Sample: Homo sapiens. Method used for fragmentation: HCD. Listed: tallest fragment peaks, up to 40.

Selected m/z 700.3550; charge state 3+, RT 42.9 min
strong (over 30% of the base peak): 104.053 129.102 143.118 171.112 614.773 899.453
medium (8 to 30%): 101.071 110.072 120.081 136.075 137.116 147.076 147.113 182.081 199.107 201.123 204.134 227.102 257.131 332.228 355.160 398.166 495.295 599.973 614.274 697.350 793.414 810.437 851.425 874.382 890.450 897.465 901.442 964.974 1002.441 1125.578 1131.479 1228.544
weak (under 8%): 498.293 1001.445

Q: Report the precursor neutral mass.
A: Taking the proton mass 1.00728 off the m/z and then multiplying by 3 gives 2098.043 Da.

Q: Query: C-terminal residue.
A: K = lysine.

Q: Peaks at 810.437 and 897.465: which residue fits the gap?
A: The distance between the peaks is 87.028, which fits the residue mass of serine (S), 87.032.

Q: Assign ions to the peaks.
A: 101.071 = imm Q; 104.053 = imm M; 120.081 = imm F; 129.102 = y1-H2O; 136.075 = imm Y; 143.118 = a2; 147.113 = y1; 171.112 = b2; 201.123 = internal IS; 204.134 = y2; 332.228 = y3; 398.166 = internal PDGQ; 495.295 = y4; 599.973 = y16+++; 697.350 = y6; 793.414 = y14++; 810.437 = y7; 890.450 = y16-H2O++; 897.465 = y8; 899.453 = y16++; 964.974 = y17++; 1125.578 = y10

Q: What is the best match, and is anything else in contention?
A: AVMPDGQFKDISLSDYKGK (99%)